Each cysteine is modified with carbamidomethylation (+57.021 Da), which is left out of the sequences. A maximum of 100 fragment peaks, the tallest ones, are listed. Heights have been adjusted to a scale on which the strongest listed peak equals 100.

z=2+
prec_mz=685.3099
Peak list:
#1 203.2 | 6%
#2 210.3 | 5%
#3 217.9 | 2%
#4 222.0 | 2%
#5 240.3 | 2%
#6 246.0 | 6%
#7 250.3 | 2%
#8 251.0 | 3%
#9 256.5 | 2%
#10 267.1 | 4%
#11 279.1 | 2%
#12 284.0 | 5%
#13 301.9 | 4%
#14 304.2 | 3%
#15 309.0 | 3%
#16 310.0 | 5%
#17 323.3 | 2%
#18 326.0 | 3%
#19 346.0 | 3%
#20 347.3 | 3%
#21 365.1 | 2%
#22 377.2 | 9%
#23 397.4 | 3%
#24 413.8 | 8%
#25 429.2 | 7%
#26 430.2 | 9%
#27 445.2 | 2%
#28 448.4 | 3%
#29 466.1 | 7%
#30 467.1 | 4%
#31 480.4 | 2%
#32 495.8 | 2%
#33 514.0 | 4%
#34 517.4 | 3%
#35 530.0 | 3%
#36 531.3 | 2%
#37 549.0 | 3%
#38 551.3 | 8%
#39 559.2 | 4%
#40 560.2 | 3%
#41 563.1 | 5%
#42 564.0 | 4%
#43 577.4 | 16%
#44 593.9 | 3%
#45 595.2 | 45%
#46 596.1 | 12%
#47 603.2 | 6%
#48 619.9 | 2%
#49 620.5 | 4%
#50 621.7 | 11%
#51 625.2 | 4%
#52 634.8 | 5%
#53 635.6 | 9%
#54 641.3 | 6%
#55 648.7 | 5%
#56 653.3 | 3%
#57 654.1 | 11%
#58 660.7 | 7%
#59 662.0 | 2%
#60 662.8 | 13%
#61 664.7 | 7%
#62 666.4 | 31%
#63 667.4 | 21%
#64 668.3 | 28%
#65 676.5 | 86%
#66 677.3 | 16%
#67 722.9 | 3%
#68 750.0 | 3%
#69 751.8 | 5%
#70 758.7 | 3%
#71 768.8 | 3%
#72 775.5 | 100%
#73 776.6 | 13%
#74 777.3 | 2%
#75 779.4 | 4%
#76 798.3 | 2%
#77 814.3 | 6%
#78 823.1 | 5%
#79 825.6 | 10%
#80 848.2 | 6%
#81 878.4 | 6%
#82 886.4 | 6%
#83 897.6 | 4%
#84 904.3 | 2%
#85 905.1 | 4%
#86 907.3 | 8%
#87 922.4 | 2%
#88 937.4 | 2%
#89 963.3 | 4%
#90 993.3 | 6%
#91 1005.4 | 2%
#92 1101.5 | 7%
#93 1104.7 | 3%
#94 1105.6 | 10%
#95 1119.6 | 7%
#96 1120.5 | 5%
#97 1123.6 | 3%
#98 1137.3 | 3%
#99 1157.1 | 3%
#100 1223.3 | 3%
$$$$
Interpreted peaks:
y7: 775.5
precursor-H2O++: 676.5
b5: 595.2
y5: 577.4
y7 iso1: 776.6
b5 iso1: 596.1
b10-NH3: 1105.6
y3: 377.2
y10: 1119.6
y10-H2O: 1101.5
y8-H2O: 886.4
y10 iso1: 1120.5
Suggested sequence: SYNTEPTAEETK [almost certain]
PTMs: none
Formula: C57H88N14O25
Calculated mass: 1368.6045 Da
Precursor error: +0.5 ppm
Share of listed intensity explained: 41%
Bond coverage: 4 of 11
Neutral mass: 1368.605 Da
Order not shown by the fragments: S1-Y2, N3-E5, P6-T7, A8-E9, E10-K12

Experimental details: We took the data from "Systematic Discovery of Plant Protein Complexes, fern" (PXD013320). The sample under study is from Ceratopteris richardii. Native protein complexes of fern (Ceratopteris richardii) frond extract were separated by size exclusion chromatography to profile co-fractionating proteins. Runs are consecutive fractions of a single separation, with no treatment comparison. Sample details: run type: fraction series; material: frond extract; extract: native extract, size exclusion chromatography. Proteolysis: trypsin. The measurements were made on Orbitrap Fusion. Fragments were measured at unit resolution, so match them within 0.5 m/z.